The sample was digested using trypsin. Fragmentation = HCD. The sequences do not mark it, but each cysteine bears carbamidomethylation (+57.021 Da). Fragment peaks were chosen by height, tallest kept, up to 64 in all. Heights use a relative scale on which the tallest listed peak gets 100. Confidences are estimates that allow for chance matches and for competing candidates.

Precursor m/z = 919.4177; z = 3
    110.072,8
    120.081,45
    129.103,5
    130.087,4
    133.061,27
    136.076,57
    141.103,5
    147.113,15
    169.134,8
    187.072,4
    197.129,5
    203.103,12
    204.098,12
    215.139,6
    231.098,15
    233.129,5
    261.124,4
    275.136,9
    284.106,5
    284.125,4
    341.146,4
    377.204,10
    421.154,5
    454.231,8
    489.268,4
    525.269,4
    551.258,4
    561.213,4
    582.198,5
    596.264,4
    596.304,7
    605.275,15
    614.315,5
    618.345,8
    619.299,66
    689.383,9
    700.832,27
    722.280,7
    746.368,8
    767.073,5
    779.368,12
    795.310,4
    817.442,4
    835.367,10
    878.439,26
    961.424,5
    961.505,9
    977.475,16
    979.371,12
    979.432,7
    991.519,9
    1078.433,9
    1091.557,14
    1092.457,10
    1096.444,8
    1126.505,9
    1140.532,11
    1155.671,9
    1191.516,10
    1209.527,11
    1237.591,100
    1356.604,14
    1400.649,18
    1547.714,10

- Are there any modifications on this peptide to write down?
  No, there is none to report.

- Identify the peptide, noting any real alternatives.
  {"TEPYCAICTLFYPYCQALQTEK": "99%"}

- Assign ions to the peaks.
  y1+ +K (147.11); y3+ +TE (377.20); y5+ +LQ (618.35); y6+ +A (689.38); y7+ +Q (817.44); y8+ +C (977.48); y9+ +Y (1140.53); y10+ +P (1237.59); y10++ (619.30); y11+ +Y (1400.65); y11++ (700.83); y12+ +F (1547.71); b2+ +TE (231.10); b6+ (722.28); b7+ +I (835.37); b9+ +CT (1096.44); b10+ +L (1209.53); b11+ +F (1356.60); y1-H2O+ (129.10); y1-NH3+ (130.09); b9-H2O+ (1078.43); b10-H2O+ (1191.52); a2+ (203.10); internal TL-H2O (197.13); internal TL (215.14); internal PY-CO (233.13); internal PY (261.12); internal PYC (421.15); internal TLFY (525.27); internal PYCAI (605.28); Imm-F (120.08); Imm-Y (136.08)

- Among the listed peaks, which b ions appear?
  b2, b6, b7, b9, b10 and b11.

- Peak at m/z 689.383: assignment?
  mz=689.383; ion=y6+; description=the last 6 residues (ALQTEK), charge 1+

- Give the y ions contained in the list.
  y1, y3, y5, y6, y7, y8, y9, y10, y11 and y12.